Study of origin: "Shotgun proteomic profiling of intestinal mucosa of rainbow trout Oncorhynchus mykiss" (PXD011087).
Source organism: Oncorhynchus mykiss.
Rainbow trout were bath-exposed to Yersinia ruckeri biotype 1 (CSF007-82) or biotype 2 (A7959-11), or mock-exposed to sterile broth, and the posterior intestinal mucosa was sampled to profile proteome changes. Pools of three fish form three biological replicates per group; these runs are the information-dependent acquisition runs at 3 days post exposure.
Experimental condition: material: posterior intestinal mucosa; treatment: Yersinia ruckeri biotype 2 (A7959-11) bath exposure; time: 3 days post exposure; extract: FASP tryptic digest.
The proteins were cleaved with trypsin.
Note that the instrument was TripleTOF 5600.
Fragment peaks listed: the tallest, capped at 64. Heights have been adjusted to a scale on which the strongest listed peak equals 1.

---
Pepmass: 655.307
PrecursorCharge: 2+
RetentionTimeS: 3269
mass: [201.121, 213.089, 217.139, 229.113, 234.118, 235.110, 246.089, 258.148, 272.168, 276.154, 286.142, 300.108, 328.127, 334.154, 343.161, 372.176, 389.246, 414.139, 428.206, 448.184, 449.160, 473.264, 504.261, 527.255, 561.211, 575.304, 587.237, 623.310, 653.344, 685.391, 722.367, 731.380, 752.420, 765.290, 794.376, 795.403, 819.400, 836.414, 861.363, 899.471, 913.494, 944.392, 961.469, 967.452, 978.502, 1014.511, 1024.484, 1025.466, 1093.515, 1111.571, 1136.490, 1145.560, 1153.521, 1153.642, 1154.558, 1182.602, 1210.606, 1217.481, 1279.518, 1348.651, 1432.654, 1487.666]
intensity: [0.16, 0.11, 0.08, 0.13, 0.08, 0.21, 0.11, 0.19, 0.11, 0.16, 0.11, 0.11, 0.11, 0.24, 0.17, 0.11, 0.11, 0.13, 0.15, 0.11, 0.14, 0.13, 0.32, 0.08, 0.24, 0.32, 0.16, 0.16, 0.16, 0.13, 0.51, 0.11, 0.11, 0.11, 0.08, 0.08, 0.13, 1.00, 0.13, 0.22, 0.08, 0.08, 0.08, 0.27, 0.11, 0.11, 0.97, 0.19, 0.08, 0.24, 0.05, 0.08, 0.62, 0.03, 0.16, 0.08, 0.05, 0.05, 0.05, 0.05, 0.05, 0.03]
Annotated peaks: y2 +EK 276.154, y3 +I 389.246, y4 +D 504.261, y5 +A 575.304, y6 +F 722.367, y7 +N 836.414, y8 +M 967.452, y9 +G 1024.484, y10 +E 1153.521, b3 +GVE 286.142, b4 +G 343.161, y7-NH3 819.400, y10-NH3 1136.490, a3 258.148, int. MN 246.089, int. NFAD 448.184
Peptide call: GVEGMNFADIEK
Probability: 0.99
Modifications: none | Elemental formula: C56H88N14O20S | Calculated mass: 1308.6020 Da | Cleavages seen: 9 of 11 | Observed mass: 1308.599 Da | Stretches of unproven order: G1-V2, E11-K12